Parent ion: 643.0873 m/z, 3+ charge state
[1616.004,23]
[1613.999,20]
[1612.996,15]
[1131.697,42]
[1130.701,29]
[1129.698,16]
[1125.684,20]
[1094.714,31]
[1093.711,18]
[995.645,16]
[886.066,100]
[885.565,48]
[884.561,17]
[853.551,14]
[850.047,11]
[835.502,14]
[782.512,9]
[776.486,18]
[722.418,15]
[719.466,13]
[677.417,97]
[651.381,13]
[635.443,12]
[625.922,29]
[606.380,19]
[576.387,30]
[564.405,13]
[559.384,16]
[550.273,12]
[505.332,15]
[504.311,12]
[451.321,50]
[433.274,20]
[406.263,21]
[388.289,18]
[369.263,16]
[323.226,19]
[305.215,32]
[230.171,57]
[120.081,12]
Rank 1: [TMTpro]-TVTIK[TMTpro]VPEK[TMTpro] - 99%
Formula: C70[13C]21H158N14[15N]6O23 | Error: +3.4 ppm | Cleavages seen: 7 of 8 | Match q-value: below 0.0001 | Taxon: Mus musculus | Order not shown by the fragments: P7-E8
Peak assignments: [(451.32, "y1"), (677.42, "y3"), (776.49, "y4"), (406.26, "b1"), (505.33, "b2"), (606.38, "b3"), (719.47, "b4"), (576.39, "b5²⁺"), (625.92, "b6²⁺"), (305.22, "intact tag")]

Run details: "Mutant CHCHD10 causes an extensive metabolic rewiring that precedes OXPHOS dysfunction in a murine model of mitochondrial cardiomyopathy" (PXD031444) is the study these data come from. The sample under study is from Mus musculus. Sample conditions: material: heart. The proteins underwent trypsin digestion. Instrument: Orbitrap Fusion Lumos (fragmentation by HCD).